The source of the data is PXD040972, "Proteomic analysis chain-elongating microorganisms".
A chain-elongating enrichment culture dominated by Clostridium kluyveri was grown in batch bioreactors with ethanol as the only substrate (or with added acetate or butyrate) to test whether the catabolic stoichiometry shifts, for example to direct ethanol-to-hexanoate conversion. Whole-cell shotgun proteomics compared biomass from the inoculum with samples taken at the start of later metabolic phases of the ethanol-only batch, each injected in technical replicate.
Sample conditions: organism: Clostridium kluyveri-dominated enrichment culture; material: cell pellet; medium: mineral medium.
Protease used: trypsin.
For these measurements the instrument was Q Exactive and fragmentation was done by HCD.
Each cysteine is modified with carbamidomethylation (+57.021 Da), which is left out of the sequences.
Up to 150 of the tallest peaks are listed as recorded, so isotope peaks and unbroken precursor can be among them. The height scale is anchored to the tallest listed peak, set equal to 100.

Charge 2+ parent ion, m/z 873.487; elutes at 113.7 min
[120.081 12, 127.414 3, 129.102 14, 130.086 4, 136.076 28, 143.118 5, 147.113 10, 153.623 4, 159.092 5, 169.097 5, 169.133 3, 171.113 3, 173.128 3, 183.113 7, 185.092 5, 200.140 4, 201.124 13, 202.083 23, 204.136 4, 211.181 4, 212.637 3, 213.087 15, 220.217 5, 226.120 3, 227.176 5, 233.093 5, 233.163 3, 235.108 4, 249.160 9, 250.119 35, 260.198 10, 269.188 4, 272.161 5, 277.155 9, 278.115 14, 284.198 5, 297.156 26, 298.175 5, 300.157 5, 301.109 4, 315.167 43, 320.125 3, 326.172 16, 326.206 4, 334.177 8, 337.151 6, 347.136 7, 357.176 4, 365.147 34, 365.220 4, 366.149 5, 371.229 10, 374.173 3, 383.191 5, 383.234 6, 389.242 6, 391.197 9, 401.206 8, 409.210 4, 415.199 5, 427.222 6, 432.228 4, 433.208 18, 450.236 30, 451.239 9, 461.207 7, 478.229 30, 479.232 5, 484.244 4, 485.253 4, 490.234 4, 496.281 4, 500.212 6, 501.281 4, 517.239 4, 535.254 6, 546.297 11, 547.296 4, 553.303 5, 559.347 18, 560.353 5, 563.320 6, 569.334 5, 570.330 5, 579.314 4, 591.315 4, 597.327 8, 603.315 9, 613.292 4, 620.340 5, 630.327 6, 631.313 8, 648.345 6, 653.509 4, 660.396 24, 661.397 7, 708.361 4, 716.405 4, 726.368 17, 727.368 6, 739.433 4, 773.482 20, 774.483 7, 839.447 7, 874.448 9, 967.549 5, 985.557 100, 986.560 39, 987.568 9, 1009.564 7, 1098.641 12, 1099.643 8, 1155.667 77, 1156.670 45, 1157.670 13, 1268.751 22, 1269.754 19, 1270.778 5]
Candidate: ISNYIGLPDITGLELK, near certain
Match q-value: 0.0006 | Observed mass: 1744.959 Da
Fragment annotation:
985.557 y9
1155.667 y11
1156.670 y11 13C
315.167 b3
986.560 y9 13C
250.119 internal-NY-CO
365.147 internal-SNY
450.236 a4
478.229 b4
136.076 immonium Y
297.156 b3-H2O
660.396 y6
202.083 internal-SN
1268.751 y12
773.482 y7
1269.754 y12 13C
559.347 y5
326.172 internal-LPD
213.087 internal-PD
129.102 y1-H2O
278.115 internal-NY
201.124 b2
1157.670 y11 13C2
1098.641 y10
260.198 y2
371.229 y3-H2O
147.113 y1
249.160 internal-YI-CO
451.239 a4 13C
391.197 internal-NYI
987.568 y9 13C2
277.155 internal-YI
401.206 internal-TGLE
597.327 internal-PDITGL
334.177 internal-YIG
1099.643 y10 13C
631.313 b6-NH3
183.113 b2-H2O
661.397 y6 13C
347.136 internal-SNY-H2O
774.483 y7 13C
461.207 b4-NH3
563.320 a5
389.242 y3
427.222 internal-PDIT
630.327 b6-H2O
648.345 b6
300.157 internal-GLE
272.161 internal-ITG
620.340 a6
479.232 b4 13C
143.118 internal-IG-CO
569.334 y11-H2O++
560.353 y5 13C
185.092 internal-PD-CO
967.549 y9-H2O
366.149 internal-SNY 13C
383.191 internal-GLPD
284.198 internal-IGL
716.405 y13++
591.315 b5
484.244 internal-PDITG
130.086 y1-NH3
171.113 internal-IG
173.128 a2